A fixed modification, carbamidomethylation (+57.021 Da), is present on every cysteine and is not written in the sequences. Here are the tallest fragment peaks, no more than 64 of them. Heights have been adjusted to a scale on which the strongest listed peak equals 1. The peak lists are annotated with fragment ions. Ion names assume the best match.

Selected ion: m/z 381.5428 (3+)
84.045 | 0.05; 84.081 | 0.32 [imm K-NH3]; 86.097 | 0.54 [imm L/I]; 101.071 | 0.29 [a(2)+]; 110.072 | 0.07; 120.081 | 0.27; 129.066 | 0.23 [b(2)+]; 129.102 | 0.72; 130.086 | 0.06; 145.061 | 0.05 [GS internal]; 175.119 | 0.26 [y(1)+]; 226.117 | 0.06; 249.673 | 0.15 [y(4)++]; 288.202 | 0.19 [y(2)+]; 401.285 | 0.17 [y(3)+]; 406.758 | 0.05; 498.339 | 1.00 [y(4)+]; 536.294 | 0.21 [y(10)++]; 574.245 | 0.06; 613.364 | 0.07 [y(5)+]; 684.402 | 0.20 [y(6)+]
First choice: AGSDKADPLIR - firm, 99%
PTMs: none
Elemental formula: C48H83N15O17
Explained intensity: 73%
Bonds covered: 8 of 10
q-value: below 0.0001
Protein's organism: Caulobacter vibrioides
Neutral mass: 1141.607 Da

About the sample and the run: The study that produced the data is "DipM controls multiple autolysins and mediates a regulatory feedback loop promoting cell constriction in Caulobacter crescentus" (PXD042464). Sampled organism(s): Caulobacter vibrioides. Conditions of this sample: strain: NA1000 derivative; material: cells; extract: anti-FLAG co-immunoprecipitation after formaldehyde crosslinking. enzyme=trypsin. Instrument = Q Exactive Plus; fragmentation = HCD.